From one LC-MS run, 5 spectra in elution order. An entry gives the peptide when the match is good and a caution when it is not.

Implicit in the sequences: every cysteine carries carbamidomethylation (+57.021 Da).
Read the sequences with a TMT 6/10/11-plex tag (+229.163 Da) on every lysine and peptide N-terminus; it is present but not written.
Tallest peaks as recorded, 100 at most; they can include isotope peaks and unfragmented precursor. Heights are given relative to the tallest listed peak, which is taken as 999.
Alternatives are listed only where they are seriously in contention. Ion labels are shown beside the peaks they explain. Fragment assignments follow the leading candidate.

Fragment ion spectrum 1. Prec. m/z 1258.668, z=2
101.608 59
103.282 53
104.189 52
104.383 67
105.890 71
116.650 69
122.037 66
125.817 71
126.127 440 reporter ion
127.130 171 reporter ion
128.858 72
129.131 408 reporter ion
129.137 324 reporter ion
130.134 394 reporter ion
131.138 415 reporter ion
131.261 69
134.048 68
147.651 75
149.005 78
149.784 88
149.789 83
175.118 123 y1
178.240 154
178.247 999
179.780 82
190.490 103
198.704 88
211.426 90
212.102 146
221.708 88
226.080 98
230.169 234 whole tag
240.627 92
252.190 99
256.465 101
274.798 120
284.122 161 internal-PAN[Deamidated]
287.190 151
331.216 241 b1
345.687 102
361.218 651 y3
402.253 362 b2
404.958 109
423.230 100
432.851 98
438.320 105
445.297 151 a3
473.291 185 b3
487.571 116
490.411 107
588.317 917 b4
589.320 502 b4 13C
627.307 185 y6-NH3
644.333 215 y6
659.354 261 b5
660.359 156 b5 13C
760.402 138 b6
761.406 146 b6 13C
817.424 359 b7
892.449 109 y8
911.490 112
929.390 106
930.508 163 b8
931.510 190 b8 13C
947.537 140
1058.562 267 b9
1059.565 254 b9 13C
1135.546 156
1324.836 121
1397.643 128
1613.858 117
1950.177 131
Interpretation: TAADATGLQPILNQFTPAN[Deamidated]VSR at M+1
Assignment confidence: 0.80
Other contenders: TAADATGLQPILNQ[Deamidated]FTPAN[Deamidated]VSR - 0.05

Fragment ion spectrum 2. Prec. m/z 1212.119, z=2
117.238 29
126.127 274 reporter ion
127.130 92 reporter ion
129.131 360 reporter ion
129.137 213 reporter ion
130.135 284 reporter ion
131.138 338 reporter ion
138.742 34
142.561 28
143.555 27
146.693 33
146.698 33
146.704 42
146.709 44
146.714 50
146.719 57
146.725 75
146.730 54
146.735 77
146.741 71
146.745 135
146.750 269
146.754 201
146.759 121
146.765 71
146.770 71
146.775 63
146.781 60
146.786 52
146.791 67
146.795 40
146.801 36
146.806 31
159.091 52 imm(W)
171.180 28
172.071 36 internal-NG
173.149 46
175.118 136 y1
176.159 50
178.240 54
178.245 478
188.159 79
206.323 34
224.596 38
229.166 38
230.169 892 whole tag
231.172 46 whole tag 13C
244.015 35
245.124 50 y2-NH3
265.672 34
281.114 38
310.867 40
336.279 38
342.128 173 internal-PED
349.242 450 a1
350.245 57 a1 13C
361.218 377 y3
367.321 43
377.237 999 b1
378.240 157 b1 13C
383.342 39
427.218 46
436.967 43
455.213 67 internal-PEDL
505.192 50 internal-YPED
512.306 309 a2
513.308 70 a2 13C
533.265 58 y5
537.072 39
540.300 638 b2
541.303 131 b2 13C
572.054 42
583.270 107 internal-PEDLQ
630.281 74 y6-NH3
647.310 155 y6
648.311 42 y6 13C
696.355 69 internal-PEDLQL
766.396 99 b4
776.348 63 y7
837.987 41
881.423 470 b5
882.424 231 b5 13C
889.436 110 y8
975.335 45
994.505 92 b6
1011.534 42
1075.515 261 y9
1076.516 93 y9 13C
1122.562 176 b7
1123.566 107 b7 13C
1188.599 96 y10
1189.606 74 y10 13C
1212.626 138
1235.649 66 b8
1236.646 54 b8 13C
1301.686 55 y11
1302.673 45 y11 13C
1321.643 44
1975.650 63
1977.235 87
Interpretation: FYPEDLQLIWLENGN[Deamidated]VSR
Assignment confidence: 0.98

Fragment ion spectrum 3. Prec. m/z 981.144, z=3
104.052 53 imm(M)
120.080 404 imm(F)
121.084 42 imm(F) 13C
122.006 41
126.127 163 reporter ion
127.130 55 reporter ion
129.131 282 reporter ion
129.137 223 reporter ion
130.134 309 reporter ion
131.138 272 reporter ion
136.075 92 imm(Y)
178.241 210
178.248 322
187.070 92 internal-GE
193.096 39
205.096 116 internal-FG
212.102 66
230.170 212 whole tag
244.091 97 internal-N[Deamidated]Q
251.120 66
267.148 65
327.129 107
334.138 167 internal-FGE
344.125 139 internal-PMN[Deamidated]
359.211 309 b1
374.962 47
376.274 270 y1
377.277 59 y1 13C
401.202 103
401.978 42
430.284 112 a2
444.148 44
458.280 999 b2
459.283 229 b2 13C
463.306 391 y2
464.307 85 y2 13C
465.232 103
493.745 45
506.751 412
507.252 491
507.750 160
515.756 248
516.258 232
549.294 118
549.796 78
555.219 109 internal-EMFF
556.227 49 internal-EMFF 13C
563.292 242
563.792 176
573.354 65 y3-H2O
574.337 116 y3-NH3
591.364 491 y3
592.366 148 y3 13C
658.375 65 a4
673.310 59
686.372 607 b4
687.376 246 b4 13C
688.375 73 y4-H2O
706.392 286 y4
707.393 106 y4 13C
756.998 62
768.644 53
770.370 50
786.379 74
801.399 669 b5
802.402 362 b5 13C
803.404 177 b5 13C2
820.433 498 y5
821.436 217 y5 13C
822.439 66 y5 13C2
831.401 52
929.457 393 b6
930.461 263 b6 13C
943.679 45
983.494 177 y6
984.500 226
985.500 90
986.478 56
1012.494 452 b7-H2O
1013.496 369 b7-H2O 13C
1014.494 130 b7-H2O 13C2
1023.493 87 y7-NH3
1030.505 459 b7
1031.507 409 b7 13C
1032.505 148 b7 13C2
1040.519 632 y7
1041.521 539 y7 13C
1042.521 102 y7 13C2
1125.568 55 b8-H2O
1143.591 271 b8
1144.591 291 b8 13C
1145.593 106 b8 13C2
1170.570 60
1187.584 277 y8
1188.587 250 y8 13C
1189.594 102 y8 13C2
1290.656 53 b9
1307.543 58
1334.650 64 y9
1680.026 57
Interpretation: EVPMN[Deamidated]QTLFGEMFFGYNN[Deamidated]QSK
Assignment confidence: 0.98

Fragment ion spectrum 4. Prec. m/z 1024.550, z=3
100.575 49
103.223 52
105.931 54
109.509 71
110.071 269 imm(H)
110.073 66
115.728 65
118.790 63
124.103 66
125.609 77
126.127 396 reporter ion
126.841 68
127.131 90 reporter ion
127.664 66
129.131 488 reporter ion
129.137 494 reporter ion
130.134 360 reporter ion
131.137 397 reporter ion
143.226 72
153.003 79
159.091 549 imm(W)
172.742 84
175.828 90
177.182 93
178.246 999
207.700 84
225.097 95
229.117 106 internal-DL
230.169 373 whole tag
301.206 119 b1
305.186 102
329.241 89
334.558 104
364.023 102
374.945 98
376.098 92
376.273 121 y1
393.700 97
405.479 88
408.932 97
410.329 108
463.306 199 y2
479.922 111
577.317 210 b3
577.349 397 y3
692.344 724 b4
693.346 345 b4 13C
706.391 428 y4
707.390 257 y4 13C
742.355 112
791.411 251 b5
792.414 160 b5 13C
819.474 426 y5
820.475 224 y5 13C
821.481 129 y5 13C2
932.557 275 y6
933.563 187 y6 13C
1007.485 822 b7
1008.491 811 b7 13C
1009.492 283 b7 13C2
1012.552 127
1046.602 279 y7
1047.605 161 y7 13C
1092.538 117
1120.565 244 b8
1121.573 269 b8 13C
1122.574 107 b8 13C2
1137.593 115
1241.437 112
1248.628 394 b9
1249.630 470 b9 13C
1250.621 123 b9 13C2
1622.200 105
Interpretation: AFEN[Deamidated]VTDLQWLILDHNLLENSK
Assignment confidence: 0.99

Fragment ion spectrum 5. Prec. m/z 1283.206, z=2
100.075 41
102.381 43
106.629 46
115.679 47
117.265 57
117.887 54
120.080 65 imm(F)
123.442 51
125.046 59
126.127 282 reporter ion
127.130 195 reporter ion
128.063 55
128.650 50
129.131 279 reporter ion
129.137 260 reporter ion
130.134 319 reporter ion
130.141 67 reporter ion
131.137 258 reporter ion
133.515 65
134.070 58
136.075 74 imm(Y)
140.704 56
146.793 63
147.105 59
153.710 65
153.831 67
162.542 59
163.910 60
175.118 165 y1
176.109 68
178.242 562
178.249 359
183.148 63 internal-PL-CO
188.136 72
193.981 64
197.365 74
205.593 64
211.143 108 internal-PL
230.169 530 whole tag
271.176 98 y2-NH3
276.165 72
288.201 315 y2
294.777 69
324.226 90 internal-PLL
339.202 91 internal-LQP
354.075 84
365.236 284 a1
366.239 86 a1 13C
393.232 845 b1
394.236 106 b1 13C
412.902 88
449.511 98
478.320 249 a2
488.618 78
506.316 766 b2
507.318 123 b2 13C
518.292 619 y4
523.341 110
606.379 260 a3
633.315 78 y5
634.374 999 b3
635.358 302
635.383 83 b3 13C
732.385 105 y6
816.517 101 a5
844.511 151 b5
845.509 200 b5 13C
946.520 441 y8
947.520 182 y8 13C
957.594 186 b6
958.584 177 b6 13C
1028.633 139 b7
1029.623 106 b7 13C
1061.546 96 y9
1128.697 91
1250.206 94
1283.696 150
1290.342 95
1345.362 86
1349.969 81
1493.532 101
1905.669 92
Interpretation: YLQPLLAVQFTN[Deamidated]LTVDTEIR at M+1
Assignment confidence: 0.75
Other contenders: YLQPLLAVQ[Deamidated]FTN[Deamidated]LTVDTEIR - 0.10

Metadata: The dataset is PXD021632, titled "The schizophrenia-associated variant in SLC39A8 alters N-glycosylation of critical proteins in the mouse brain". Peptides were produced with trypsin as the protease. The peptide ions were fragmented by HCD; the mass spectrometer was Orbitrap Fusion Lumos.